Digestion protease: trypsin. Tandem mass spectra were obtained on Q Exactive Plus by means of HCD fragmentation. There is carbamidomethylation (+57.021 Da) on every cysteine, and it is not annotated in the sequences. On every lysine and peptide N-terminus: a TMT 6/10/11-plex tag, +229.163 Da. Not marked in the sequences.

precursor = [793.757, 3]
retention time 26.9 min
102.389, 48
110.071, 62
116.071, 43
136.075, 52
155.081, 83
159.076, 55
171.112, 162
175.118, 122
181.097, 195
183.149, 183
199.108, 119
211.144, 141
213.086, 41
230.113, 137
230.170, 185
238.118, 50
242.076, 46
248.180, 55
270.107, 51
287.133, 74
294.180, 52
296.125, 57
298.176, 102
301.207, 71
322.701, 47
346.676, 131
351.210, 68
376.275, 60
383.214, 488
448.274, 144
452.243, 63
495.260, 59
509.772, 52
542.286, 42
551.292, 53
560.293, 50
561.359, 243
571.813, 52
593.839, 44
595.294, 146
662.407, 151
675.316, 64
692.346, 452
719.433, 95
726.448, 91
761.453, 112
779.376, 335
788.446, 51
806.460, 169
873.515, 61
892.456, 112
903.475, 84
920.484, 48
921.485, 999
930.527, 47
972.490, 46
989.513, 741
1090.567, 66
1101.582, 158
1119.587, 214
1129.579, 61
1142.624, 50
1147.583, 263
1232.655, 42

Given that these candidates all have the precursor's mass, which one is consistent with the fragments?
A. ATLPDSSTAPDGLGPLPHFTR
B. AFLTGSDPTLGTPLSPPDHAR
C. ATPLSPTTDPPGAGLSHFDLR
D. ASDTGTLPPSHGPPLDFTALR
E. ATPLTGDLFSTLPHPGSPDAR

B, i.e. AFLTGSDPTLGTPLSPPDHAR. A count of matched b and y ions gives 4 for A, 19 for B, 3 for C, 2 for D and 6 for E.

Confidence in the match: 0.99
Fragment ions:
| m/z | ion |
|---|---|
| 110.071 | immonium H |
| 159.076 | int(TG) |
| 171.112 | int(LG) |
| 175.118 | y1 |
| 181.097 | int(PT-H2O) |
| 183.149 | int(PL-CO) |
| 199.108 | int(PT) |
| 211.144 | int(PL) |
| 213.086 | int(DP) |
| 230.170 | intact tag |
| 298.176 | int(PLS) |
| 301.207 | b1 |
| 346.676 | y6(2+) |
| 383.214 | y3 |
| 448.274 | b2 |
| 495.260 | y9(2+) |
| 561.359 | b3 |
| 595.294 | y5 |
| 662.407 | b4 |
| 675.316 | y6-NH3 |
| 692.346 | y6 |
| 719.433 | b5 |
| 779.376 | y7 |
| 788.446 | b6-H2O |
| 806.460 | b6 |
| 892.456 | y8 |
| 903.475 | b7-H2O |
| 921.485 | b7 |
| 972.490 | y9-NH3 |
| 989.513 | y9 |
| 1090.567 | y10 |
| 1101.582 | b9-H2O |
| 1119.587 | b9 |
| 1129.579 | y11-H2O |
| 1147.583 | y11 |